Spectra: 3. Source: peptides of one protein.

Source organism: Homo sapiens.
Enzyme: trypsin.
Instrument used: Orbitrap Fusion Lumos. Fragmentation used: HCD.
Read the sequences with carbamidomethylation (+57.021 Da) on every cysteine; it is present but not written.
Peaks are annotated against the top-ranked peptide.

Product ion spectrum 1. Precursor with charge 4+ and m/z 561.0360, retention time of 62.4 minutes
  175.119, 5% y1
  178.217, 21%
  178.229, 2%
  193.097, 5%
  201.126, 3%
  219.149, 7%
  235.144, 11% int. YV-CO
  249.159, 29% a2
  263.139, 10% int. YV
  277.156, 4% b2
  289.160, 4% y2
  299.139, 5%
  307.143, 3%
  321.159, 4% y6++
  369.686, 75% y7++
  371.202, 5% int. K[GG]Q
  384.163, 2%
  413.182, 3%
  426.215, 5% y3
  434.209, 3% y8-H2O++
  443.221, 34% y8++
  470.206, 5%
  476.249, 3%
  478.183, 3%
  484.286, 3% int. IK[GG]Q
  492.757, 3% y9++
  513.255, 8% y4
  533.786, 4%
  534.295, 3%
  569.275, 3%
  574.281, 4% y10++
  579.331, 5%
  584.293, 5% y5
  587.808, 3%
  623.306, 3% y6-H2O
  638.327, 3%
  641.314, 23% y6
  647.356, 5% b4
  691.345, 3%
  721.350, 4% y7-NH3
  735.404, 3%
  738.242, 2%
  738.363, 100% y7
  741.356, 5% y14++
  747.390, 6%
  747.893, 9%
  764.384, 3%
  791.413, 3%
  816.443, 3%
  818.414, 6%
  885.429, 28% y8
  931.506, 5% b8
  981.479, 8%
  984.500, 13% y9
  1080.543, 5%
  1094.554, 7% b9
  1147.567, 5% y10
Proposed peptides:
1) YIK[GG]QLGGGYYVFPGASHNR [0.99]

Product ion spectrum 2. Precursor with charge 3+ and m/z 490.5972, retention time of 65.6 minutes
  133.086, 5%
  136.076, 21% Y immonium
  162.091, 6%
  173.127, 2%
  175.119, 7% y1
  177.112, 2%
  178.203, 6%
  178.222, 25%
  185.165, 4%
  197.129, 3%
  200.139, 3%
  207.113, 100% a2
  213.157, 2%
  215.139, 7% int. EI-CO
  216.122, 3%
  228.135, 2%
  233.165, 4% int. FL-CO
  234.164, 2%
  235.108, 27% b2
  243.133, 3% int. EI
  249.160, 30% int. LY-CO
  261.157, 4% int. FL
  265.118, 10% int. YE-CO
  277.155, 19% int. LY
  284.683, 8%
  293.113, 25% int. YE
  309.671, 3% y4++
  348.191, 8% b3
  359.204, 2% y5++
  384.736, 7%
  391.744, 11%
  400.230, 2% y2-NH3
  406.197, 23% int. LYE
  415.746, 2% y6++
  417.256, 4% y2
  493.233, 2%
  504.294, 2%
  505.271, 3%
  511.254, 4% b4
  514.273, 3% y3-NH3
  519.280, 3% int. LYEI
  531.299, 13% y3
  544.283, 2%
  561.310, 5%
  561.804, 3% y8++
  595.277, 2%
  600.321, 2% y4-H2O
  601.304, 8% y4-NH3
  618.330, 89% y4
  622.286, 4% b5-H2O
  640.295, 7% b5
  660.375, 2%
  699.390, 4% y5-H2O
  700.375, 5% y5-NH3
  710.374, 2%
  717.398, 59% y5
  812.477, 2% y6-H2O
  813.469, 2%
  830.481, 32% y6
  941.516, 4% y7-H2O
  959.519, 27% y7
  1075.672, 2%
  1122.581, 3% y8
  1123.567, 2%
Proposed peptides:
1) SFLYEIVSNK[GG]R [0.99]

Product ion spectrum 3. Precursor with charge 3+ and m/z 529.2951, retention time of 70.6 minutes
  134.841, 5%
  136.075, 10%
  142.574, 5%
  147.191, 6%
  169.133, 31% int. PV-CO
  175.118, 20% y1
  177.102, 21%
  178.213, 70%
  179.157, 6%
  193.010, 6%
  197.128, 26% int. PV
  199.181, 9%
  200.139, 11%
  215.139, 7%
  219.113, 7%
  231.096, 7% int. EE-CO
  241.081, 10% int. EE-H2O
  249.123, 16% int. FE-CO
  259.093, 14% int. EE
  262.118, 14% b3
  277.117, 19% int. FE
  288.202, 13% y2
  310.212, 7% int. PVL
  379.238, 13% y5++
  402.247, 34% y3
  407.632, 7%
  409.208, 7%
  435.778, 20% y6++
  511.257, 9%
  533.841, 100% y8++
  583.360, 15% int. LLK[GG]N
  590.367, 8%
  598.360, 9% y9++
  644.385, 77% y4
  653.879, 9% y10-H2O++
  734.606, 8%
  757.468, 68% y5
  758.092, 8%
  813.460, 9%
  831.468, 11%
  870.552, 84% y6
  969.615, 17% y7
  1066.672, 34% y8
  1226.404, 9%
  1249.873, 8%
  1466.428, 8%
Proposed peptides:
1) GGFEEPVLLK[GG]NIR [0.99]

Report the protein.
Deoxynucleoside triphosphate triphosphohydrolase SAMHD1 (SAMHD1, Q9Y3Z3).

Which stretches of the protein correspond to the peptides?
GGFEEPVLLKNIR (57-69), YIKQLGGGYYVFPGASHNR (146-164), SFLYEIVSNKR (295-305).

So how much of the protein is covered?
43 of 626 residues (7%).